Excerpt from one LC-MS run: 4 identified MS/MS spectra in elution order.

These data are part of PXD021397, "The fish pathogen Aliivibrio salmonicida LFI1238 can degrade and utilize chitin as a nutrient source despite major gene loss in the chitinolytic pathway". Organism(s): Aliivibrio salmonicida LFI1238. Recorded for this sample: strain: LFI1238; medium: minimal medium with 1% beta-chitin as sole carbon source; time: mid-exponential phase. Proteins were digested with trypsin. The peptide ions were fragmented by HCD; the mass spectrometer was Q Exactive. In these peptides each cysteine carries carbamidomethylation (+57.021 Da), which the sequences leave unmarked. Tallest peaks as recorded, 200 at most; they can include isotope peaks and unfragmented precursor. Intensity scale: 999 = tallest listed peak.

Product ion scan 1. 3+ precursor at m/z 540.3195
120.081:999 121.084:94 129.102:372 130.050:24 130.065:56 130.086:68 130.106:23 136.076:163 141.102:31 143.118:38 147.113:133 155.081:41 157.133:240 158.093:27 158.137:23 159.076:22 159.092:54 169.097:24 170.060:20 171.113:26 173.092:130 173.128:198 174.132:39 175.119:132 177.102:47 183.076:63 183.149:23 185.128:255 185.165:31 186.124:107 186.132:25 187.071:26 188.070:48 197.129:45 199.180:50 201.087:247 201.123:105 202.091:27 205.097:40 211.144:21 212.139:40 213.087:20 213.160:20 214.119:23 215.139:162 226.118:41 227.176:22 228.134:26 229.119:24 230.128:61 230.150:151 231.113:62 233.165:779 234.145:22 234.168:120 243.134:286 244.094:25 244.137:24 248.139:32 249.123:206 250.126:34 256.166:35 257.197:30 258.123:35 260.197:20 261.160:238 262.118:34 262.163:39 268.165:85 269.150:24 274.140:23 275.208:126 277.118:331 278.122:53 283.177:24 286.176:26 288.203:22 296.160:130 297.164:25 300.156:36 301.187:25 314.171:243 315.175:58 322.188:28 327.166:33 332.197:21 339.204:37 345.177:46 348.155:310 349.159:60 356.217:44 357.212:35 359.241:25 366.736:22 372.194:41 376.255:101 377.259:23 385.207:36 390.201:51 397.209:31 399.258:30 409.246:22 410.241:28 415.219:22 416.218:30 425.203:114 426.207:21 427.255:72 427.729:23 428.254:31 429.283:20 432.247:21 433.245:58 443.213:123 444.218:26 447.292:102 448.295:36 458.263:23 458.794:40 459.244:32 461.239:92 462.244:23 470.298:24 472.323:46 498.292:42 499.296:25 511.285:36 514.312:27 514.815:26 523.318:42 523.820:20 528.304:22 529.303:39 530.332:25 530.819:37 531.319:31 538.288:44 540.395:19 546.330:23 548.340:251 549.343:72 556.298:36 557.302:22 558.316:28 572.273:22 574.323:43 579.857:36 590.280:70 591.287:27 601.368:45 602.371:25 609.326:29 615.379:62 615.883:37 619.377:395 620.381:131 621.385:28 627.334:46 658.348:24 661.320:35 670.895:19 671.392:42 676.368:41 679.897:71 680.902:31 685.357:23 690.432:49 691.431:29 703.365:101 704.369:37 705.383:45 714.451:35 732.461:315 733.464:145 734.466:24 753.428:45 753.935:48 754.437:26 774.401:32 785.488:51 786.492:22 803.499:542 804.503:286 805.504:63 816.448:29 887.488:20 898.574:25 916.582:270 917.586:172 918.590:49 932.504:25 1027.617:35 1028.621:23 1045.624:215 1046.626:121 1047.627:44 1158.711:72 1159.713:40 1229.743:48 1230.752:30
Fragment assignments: 120.081 -> imm(F) | 121.084 -> imm(F) isotope | 129.102 -> y1-H2O | 130.086 -> y1-NH3 | 147.113 -> y1 | 155.081 -> int AT-H2O | 157.133 -> int AL-CO | 158.137 -> int AL-CO isotope | 173.092 -> int AT | 183.076 -> int EA-H2O | 185.128 -> int AL | 186.132 -> int AL isotope | 201.087 -> int EA | 202.091 -> int EA isotope | 212.139 -> int TK-H2O | 215.139 -> int LE-CO | 230.150 -> int TK | 233.165 -> a2 | 234.168 -> a2 isotope | 243.134 -> int LE | 244.137 -> int LE isotope | 249.123 -> int FE-CO | 250.126 -> int FE-CO isotope | 256.166 -> int ALA | 257.197 -> y2-H2O | 261.160 -> b2 | 262.163 -> b2 isotope | 268.165 -> int LAT-H2O | 274.140 -> int TAT | 275.208 -> y2 | 277.118 -> int FE | 278.122 -> int FE isotope | 286.176 -> int LAT | 296.160 -> int EAL-H2O | 297.164 -> int EAL-H2O isotope | 301.187 -> y6-H2O 2+ | 314.171 -> int EAL | 315.175 -> int EAL isotope | 345.177 -> int ATAT | 348.155 -> int FEA | 349.159 -> int FEA isotope | 356.217 -> int LEI | 357.212 -> int ALAT | 366.736 -> y7 2+ | 372.194 -> b3-H2O | 376.255 -> y3 | 377.259 -> y3 isotope | 390.201 -> b3 | 427.255 -> int ALEI | 428.254 -> int ALEI isotope | 429.283 -> y4-H2O | 433.245 -> a4 | 443.213 -> int EALE | 444.218 -> int EALE isotope | 447.292 -> y4 | 448.295 -> y4 isotope | 458.794 -> y9 2+ | 461.239 -> b4 | 462.244 -> b4 isotope | 514.312 -> y10-H2O 2+ | 514.815 -> y10-H2O 2+ isotope | 523.318 -> y10 2+ | 523.820 -> y10 2+ isotope | 530.332 -> y5-H2O | 546.330 -> a5 | 548.340 -> y5 | 549.343 -> y5 isotope | 574.323 -> b5 | 579.857 -> y11 2+ | 601.368 -> y6-H2O | 602.371 -> y6-H2O isotope | 615.379 -> y12 2+ | 615.883 -> y12 2+ isotope | 619.377 -> y6 | 620.381 -> y6 isotope | 621.385 -> y6 2nd isotope | 670.895 -> y13-H2O 2+ | 679.897 -> y13 2+ | 685.357 -> b6-H2O | 703.365 -> b6 | 704.369 -> b6 isotope | 714.451 -> y7-H2O | 732.461 -> y7 | 733.464 -> y7 isotope | 734.466 -> y7 2nd isotope | 753.428 -> y14 2+ | 753.935 -> y14 2+ isotope | 754.437 -> y14 2+ 2nd isotope | 785.488 -> y8-H2O | 786.492 -> y8-H2O isotope | 803.499 -> y8 | 804.503 -> y8 isotope | 805.504 -> y8 2nd isotope | 816.448 -> b7 | 887.488 -> b8 | 898.574 -> y9-H2O | 916.582 -> y9 | 917.586 -> y9 isotope | 918.590 -> y9 2nd isotope | 1027.617 -> y10-H2O | 1028.621 -> y10-H2O isotope | 1045.624 -> y10 | 1046.626 -> y10 isotope | 1047.627 -> y10 2nd isotope | 1158.711 -> y11 | 1159.713 -> y11 isotope | 1229.743 -> y12 | 1230.752 -> y12 isotope
Leading candidate: IFEALEIALATATKK
P(correct): 99%
Elemental formula: C75H127N17O22 | Calculated monoisotopic mass: 1617.9342 Da | From protein: Transcription termination/antitermination protein NusA (nusA, B6ENE1) | Residues: 23-37

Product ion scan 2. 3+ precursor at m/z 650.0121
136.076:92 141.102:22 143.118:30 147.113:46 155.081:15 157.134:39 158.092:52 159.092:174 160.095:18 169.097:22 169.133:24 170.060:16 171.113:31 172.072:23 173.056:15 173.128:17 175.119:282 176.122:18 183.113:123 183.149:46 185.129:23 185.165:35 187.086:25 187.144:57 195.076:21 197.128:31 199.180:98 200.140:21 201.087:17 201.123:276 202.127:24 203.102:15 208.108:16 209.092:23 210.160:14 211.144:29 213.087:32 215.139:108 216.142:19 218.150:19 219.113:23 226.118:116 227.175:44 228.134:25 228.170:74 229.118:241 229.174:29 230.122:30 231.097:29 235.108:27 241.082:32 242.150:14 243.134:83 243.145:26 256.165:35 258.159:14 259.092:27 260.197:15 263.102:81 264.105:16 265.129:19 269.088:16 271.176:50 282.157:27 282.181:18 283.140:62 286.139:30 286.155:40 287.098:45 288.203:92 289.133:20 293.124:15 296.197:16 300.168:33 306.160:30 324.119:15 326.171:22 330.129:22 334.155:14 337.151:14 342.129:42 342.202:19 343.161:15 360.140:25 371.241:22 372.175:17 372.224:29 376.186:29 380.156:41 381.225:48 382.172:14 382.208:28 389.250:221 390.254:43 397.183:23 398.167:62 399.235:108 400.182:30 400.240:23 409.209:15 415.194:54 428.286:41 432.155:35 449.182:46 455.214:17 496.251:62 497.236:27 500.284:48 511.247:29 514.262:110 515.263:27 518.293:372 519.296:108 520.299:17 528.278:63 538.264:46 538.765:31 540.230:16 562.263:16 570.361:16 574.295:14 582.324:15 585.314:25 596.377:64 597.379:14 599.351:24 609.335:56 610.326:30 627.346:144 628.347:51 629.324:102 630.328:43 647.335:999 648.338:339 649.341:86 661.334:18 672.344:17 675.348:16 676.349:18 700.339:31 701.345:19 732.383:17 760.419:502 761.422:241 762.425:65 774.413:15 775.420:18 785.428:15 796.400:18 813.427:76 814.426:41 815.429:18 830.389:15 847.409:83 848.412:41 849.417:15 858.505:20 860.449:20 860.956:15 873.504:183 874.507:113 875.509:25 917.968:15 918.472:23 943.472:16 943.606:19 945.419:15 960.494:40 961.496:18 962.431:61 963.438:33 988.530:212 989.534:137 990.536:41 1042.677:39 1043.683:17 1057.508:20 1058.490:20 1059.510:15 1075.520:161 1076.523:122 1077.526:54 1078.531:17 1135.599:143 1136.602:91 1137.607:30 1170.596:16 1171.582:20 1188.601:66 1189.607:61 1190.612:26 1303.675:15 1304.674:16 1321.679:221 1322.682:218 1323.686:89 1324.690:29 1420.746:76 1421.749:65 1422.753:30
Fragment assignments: 158.092 -> y1-NH3 | 159.092 -> imm(W) | 160.095 -> imm(W) isotope | 172.072 -> int GN | 173.056 -> int DG | 175.119 -> y1 | 176.122 -> y1 isotope | 187.144 -> int TL-CO | 197.128 -> int TL-H2O | 199.180 -> int LI-CO | 201.123 -> a2 | 202.127 -> a2 isotope | 203.102 -> int ET-CO | 213.087 -> int ET-H2O | 215.139 -> int TL | 216.142 -> int TL isotope | 227.175 -> int LI | 228.170 -> int KV | 229.118 -> b2 | 229.174 -> int KV isotope | 230.122 -> b2 isotope | 231.097 -> int ET | 235.108 -> int FD-CO | 241.082 -> int EE-H2O | 243.134 -> int IE | 243.145 -> int NK | 258.159 -> int VW-CO | 259.092 -> int EE | 263.102 -> int FD | 264.105 -> int FD isotope | 271.176 -> y2-NH3 | 286.139 -> b3 | 286.155 -> int VW | 287.098 -> int DGN | 288.203 -> y2 | 300.168 -> int GNK | 306.160 -> int WF-CO | 334.155 -> int WF | 342.129 -> int EET-H2O | 342.202 -> int DLI | 360.140 -> int EET | 371.241 -> y3-H2O | 372.175 -> int IEE | 372.224 -> y3-NH3 | 376.186 -> int FDL | 382.172 -> b4-H2O | 389.250 -> y3 | 390.254 -> y3 isotope | 399.235 -> int GNKV | 400.182 -> b4 | 400.240 -> int GNKV isotope | 415.194 -> int DGNK | 449.182 -> int WFD | 500.284 -> y4-H2O | 511.247 -> b5-NH3 | 518.293 -> y4 | 519.296 -> y4 isotope | 520.299 -> y4 2nd isotope | 528.278 -> b5 | 538.264 -> b9 2+ | 538.765 -> b9 2+ isotope | 562.263 -> int WFDL | 599.351 -> a6 | 609.335 -> b6-H2O | 627.346 -> b6 | 628.347 -> b6 isotope | 629.324 -> y5-H2O | 630.328 -> y5-H2O isotope | 647.335 -> y5 | 648.338 -> y5 isotope | 649.341 -> y5 2nd isotope | 760.419 -> y6 | 761.422 -> y6 isotope | 762.425 -> y6 2nd isotope | 785.428 -> a7 | 796.400 -> b7-NH3 | 813.427 -> b7 | 814.426 -> b7 isotope | 815.429 -> b7 2nd isotope | 860.449 -> y14 2+ | 860.956 -> y14 2+ isotope | 873.504 -> y7 | 874.507 -> y7 isotope | 875.509 -> y7 2nd isotope | 917.968 -> y15 2+ | 918.472 -> y15 2+ isotope | 943.472 -> b8-NH3 | 960.494 -> b8 | 961.496 -> b8 isotope | 988.530 -> y8 | 989.534 -> y8 isotope | 990.536 -> y8 2nd isotope | 1057.508 -> b9-H2O | 1058.490 -> b9-NH3 | 1075.520 -> b9 | 1076.523 -> b9 isotope | 1077.526 -> b9 2nd isotope | 1078.531 -> b9 3rd isotope | 1135.599 -> y9 | 1136.602 -> y9 isotope | 1137.607 -> y9 2nd isotope | 1170.596 -> b10-H2O | 1171.582 -> b10-NH3 | 1188.601 -> b10 | 1189.607 -> b10 isotope | 1190.612 -> b10 2nd isotope | 1303.675 -> y10-H2O | 1304.674 -> y10-H2O isotope | 1321.679 -> y10 | 1322.682 -> y10 isotope | 1323.686 -> y10 2nd isotope | 1324.690 -> y10 3rd isotope | 1420.746 -> y11 | 1421.749 -> y11 isotope | 1422.753 -> y11 2nd isotope
Leading candidate: IDGNKVWFDLIEETLR
P(correct): 99%
Elemental formula: C89H138N22O27 | Calculated monoisotopic mass: 1947.0102 Da | From protein: Riboflavin synthase (ribE, B6EKI2) | Residues: 54-69

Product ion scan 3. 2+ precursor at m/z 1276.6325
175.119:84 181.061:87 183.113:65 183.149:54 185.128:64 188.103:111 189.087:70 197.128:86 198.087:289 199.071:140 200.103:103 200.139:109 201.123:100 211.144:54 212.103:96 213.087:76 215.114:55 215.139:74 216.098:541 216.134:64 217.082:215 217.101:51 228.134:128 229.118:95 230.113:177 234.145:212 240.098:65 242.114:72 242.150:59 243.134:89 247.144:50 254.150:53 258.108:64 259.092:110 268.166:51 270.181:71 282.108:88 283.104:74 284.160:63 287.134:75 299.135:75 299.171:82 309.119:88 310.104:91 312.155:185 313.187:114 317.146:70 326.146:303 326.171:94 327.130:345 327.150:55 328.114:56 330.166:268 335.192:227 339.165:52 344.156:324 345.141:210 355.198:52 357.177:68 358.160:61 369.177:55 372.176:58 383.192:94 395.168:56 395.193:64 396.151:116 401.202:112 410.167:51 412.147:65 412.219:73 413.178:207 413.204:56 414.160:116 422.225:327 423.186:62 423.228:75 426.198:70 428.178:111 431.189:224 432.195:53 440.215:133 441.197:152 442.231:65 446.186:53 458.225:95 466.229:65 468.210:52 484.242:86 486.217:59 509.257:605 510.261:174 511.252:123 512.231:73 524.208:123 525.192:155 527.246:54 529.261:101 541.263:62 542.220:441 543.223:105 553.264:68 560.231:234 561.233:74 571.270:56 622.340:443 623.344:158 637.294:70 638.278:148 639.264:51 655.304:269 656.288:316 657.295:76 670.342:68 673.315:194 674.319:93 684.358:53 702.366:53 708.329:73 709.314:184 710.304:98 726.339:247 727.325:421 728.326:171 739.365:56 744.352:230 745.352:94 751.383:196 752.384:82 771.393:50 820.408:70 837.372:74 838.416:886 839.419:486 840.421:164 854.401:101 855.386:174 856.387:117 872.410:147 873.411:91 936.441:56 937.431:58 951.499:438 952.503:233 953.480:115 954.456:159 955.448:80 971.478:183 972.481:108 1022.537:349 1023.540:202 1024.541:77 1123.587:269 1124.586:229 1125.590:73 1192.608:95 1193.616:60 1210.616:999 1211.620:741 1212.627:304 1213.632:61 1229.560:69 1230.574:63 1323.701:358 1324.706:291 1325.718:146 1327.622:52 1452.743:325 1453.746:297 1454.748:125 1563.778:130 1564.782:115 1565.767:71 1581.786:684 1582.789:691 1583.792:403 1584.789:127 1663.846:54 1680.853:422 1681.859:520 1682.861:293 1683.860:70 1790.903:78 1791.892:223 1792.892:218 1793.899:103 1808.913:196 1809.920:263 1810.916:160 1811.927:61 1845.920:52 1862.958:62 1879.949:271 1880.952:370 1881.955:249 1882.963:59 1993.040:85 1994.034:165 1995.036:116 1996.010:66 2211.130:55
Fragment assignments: 183.113 -> int IS-H2O | 185.128 -> int LA | 188.103 -> a2 | 189.087 -> int ST | 198.087 -> b2-H2O | 199.071 -> b2-NH3 | 200.103 -> int AQ | 200.139 -> int QV-CO | 201.123 -> int IS | 212.103 -> int TQ-H2O | 215.139 -> int EL-CO | 216.098 -> b2 | 216.134 -> y2-H2O | 217.082 -> int SE | 217.101 -> b2 isotope | 228.134 -> int QV | 229.118 -> int VE | 230.113 -> int TQ | 234.145 -> y2 | 243.134 -> int EL | 259.092 -> int EE | 299.135 -> int TQS-H2O | 299.171 -> int AQV | 312.155 -> int SEL-H2O | 313.187 -> int LAQ | 317.146 -> int TQS | 326.146 -> b3-H2O | 327.130 -> b3-NH3 | 327.150 -> b3-H2O isotope | 330.166 -> int SEL | 335.192 -> y3 | 339.165 -> int QVE-H2O | 344.156 -> b3 | 345.141 -> int QSE | 357.177 -> int QVE | 358.160 -> int VEE | 372.176 -> int EEI | 401.202 -> int SELA | 413.178 -> b4-H2O | 414.160 -> b4-NH3 | 422.225 -> y4 | 423.228 -> y4 isotope | 431.189 -> b4 | 432.195 -> b4 isotope | 442.231 -> int ELAQ | 446.186 -> int TQSE | 458.225 -> int QSEL | 486.217 -> int QVEE | 509.257 -> y5 | 510.261 -> y5 isotope | 542.220 -> b5-H2O | 543.223 -> b5-H2O isotope | 560.231 -> b5 | 561.233 -> b5 isotope | 622.340 -> y6 | 623.344 -> y6 isotope | 655.304 -> b6-H2O | 656.288 -> b6-NH3 | 657.295 -> b6-NH3 isotope | 673.315 -> b6 | 674.319 -> b6 isotope | 726.339 -> b7-H2O | 727.325 -> b7-NH3 | 728.326 -> b7-NH3 isotope | 744.352 -> b7 | 745.352 -> b7 isotope | 751.383 -> y7 | 752.384 -> y7 isotope | 820.408 -> y8-H2O | 838.416 -> y8 | 839.419 -> y8 isotope | 840.421 -> y8 2nd isotope | 854.401 -> b8-H2O | 855.386 -> b8-NH3 | 856.387 -> b8-NH3 isotope | 872.410 -> b8 | 873.411 -> b8 isotope | 951.499 -> y9 | 952.503 -> y9 isotope | 954.456 -> b9-NH3 | 971.478 -> b9 | 972.481 -> b9 isotope | 1022.537 -> y10 | 1023.540 -> y10 isotope | 1024.541 -> y10 2nd isotope | 1123.587 -> y11 | 1124.586 -> y11 isotope | 1125.590 -> y11 2nd isotope | 1192.608 -> y12-H2O | 1193.616 -> y12-H2O isotope | 1210.616 -> y12 | 1211.620 -> y12 isotope | 1212.627 -> y12 2nd isotope | 1213.632 -> y12 3rd isotope | 1229.560 -> b11 | 1230.574 -> b11 isotope | 1323.701 -> y13 | 1324.706 -> y13 isotope | 1325.718 -> y13 2nd isotope | 1452.743 -> y14 | 1453.746 -> y14 isotope | 1454.748 -> y14 2nd isotope | 1563.778 -> y15-H2O | 1564.782 -> y15-H2O isotope | 1581.786 -> y15 | 1582.789 -> y15 isotope | 1583.792 -> y15 2nd isotope | 1584.789 -> y15 3rd isotope | 1680.853 -> y16 | 1681.859 -> y16 isotope | 1682.861 -> y16 2nd isotope | 1683.860 -> y16 3rd isotope | 1790.903 -> y17-H2O | 1791.892 -> y17-NH3 | 1792.892 -> y17-NH3 isotope | 1793.899 -> y17-NH3 2nd isotope | 1808.913 -> y17 | 1809.920 -> y17 isotope | 1810.916 -> y17 2nd isotope | 1811.927 -> y17 3rd isotope | 1879.949 -> y18 | 1880.952 -> y18 isotope | 1881.955 -> y18 2nd isotope | 1882.963 -> y18 3rd isotope | 1993.040 -> y19 | 1994.034 -> y19 isotope | 1995.036 -> y19 2nd isotope
Leading candidate: NTQSELAQVEEISTAISELSSTSK
P(correct): 99%
Elemental formula: C105H178N28O45 | Calculated monoisotopic mass: 2551.2501 Da | From protein: Methyl-accepting chemotaxis protein (VSAL_II0170, B6EQF2) | Residues: 291-314

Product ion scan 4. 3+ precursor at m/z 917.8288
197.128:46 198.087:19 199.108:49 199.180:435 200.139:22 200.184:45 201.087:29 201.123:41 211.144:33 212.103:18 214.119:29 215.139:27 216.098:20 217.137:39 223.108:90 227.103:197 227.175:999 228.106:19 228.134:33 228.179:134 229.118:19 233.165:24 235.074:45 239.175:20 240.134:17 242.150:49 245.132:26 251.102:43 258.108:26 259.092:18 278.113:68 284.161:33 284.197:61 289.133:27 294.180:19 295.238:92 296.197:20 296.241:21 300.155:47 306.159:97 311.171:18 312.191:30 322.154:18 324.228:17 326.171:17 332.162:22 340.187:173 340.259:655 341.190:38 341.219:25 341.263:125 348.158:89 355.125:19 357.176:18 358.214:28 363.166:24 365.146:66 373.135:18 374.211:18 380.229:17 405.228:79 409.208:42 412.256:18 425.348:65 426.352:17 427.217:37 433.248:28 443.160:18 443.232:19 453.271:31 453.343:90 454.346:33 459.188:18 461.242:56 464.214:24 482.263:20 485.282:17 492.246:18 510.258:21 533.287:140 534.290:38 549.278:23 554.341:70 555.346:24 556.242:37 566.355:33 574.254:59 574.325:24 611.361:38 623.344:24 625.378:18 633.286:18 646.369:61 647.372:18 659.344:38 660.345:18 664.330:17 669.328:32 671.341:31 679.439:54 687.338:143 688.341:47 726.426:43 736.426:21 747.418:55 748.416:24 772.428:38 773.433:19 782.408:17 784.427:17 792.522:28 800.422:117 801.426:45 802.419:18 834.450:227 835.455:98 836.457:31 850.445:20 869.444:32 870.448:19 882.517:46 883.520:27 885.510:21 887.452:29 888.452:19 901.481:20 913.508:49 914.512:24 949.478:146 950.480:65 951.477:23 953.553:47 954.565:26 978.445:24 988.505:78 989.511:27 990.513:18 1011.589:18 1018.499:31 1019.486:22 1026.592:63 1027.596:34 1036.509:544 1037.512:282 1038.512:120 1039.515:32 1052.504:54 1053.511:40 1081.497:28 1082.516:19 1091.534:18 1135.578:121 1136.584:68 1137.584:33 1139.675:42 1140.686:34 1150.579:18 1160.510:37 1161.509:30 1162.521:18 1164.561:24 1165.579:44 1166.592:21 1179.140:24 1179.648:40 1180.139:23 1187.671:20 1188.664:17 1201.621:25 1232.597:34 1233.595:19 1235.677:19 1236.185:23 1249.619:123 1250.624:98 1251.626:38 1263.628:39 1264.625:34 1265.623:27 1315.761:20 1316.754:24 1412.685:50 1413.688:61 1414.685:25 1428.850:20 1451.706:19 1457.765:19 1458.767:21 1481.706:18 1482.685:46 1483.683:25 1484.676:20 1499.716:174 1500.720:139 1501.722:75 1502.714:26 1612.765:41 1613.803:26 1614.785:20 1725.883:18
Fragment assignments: 197.128 -> int TI-H2O | 199.108 -> int PE-CO | 199.180 -> a2 | 200.139 -> int QV-CO | 200.184 -> a2 isotope | 201.123 -> int IS | 211.144 -> int IP | 214.119 -> int NV | 215.139 -> int TI | 223.108 -> int SY-CO | 227.103 -> int PE | 227.175 -> b2 | 228.106 -> int PE isotope | 228.134 -> int QV | 228.179 -> b2 isotope | 235.074 -> int SM(+15.99) | 242.150 -> int IQ | 251.102 -> int SY | 278.113 -> int YN | 289.133 -> y2-NH3 | 306.159 -> y2 | 324.228 -> int IIP | 340.187 -> int IPE | 340.259 -> b3 | 341.190 -> int IPE isotope | 341.219 -> int IQV | 341.263 -> b3 isotope | 348.158 -> int ISM(+15.99) | 365.146 -> int SYN | 374.211 -> y6 2+ | 405.228 -> y3 | 425.348 -> a4 | 426.352 -> a4 isotope | 427.217 -> int PEIS | 453.271 -> int IIPE | 453.343 -> b4 | 454.346 -> b4 isotope | 461.242 -> int ISM(+15.99)L | 464.214 -> int SYNV | 533.287 -> y4 | 534.290 -> y4 isotope | 574.254 -> int PEISM(+15.99) | 646.369 -> y5 | 647.372 -> y5 isotope | 679.439 -> b6 | 687.338 -> int PEISM(+15.99)L | 688.341 -> int PEISM(+15.99)L isotope | 747.418 -> y6 | 748.416 -> y6 isotope | 792.522 -> b7 | 834.450 -> y7 | 835.455 -> y7 isotope | 836.457 -> y7 2nd isotope | 949.478 -> y8 | 950.480 -> y8 isotope | 951.477 -> y8 2nd isotope | 1018.499 -> y9-H2O | 1019.486 -> y9-NH3 | 1026.592 -> b9 | 1027.596 -> b9 isotope | 1036.509 -> y9 | 1037.512 -> y9 isotope | 1038.512 -> y9 2nd isotope | 1039.515 -> y9 3rd isotope | 1135.578 -> y10 | 1136.584 -> y10 isotope | 1137.584 -> y10 2nd isotope | 1139.675 -> b10 | 1140.686 -> b10 isotope | 1232.597 -> y11-NH3 | 1233.595 -> y11-NH3 isotope | 1249.619 -> y11 | 1250.624 -> y11 isotope | 1251.626 -> y11 2nd isotope | 1412.685 -> y12 | 1413.688 -> y12 isotope | 1414.685 -> y12 2nd isotope | 1481.706 -> y13-H2O | 1482.685 -> y13-NH3 | 1483.683 -> y13-NH3 isotope | 1484.676 -> y13-NH3 2nd isotope | 1499.716 -> y13 | 1500.720 -> y13 isotope | 1501.722 -> y13 2nd isotope | 1502.714 -> y13 3rd isotope | 1725.883 -> y15
Leading candidate: ILIIPEISM(+15.99)LISYNVSDSTIQVMR
P(correct): 99%
Elemental formula: C122H207N29O38S2 | Calculated monoisotopic mass: 2750.4598 Da | From protein: Plasmid stabilization system protein (VSAL_p840_53, B6ET24) | Residues: 58-81